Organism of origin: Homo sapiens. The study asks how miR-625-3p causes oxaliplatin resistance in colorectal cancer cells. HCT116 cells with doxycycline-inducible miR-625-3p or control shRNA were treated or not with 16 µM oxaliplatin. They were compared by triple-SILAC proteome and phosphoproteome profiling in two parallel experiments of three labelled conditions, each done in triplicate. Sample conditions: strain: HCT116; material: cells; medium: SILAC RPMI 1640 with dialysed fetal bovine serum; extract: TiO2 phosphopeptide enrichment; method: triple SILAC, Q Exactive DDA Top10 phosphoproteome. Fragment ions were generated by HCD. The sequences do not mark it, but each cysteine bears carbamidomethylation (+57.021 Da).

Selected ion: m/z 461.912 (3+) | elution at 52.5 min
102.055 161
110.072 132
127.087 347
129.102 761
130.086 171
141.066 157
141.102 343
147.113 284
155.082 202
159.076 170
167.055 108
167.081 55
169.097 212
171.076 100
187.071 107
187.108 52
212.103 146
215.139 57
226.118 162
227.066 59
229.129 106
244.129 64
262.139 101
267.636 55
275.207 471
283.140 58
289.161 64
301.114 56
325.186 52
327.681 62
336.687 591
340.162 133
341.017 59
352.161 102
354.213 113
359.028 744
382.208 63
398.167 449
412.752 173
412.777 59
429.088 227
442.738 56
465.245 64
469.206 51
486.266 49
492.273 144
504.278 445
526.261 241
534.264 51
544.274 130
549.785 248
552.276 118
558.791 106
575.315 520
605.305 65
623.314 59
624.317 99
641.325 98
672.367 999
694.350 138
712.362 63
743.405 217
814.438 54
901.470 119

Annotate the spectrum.
a2 127.09
y1-H2O 129.10
y1-NH3 130.09
internal-SA-H2O 141.07
internal-AP-CO 141.10
y1 147.11
b2 155.08
internal-SA 159.08
internal-AP 169.10
y3-NH3++ 187.11
b3 212.10
internal-LT 215.14
internal-PAG 226.12
y5-NH3++ 244.13
y2 275.21
internal-PAGG 283.14
internal-AGGD 301.11
internal-PGGL 325.19
y7-H2O++ 327.68
y7++ 336.69
a5 354.21
b5 382.21
internal-PAGGD 398.17
b6-H2O 465.25
y5-H2O 486.27
y5 504.28
internal-PAGGDK 526.26
b7-H2O 552.28
y6 575.32
b8-H2O 623.31
b8 641.33
y7 672.37
b9-H2O 694.35
b9 712.36
y8 743.41
y9 814.44
y10 901.47

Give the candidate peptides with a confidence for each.
1. GPGGLTSAAPAGGDKK 98%

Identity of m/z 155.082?
mz=155.082; ion=b2; description=the first 2 residues (GP), charge 1+